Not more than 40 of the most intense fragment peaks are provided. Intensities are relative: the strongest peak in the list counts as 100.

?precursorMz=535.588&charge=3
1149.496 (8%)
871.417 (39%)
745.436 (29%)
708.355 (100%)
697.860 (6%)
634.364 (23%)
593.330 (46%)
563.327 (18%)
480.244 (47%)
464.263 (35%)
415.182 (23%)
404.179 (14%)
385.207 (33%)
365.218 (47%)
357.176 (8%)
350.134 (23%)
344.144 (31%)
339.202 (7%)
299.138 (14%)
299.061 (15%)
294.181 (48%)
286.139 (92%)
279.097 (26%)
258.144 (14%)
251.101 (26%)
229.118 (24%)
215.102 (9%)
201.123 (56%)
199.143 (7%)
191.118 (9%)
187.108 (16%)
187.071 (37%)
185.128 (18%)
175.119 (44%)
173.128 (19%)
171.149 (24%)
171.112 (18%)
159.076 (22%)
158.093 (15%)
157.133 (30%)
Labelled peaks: 294.181 = y2+, 365.218 = y3+, 480.244 = y4+, 593.330 = y5+, 708.355 = y6+, 871.417 = y7+, 187.071 = b2+, 286.139 = b3+, 385.207 = b4+, 159.076 = a2+, 258.144 = a3+, 171.112 = VA internal, 171.149 = VV-CO internal, 187.108 = DV-CO internal, 199.143 = VV internal, 201.123 = DL-CO internal, 215.102 = DV internal, 229.118 = DL internal, 251.101 = DY-CO internal, 279.097 = DY internal, 344.144 = DLD internal, 350.134 = ADY internal, 415.182 = DLDA internal
Likeliest peptide: ADVVADYYDLDAFK 0.99
PTMs: none
Calculated mass: 1603.7406 Da
Matched intensity: 72%
Bonds covered: 9 of 13
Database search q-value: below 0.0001
Protein match: Ornithine cyclodeaminase/mu-crystallin family protein (SPO3821, Q5LLV0)
Residues: 258-271
Species: Ruegeria pomeroyi
Residues the ladder does not order: A1-D2, A5-Y7, F13-K14

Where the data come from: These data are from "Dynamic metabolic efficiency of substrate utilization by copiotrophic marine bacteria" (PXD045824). The study covers Alteromonas macleodii and Ruegeria pomeroyi DSS-3. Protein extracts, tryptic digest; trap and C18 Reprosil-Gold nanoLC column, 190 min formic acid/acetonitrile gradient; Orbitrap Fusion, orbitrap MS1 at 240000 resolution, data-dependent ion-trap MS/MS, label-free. Peptides were generated by digestion with trypsin. Data acquired on Orbitrap Fusion.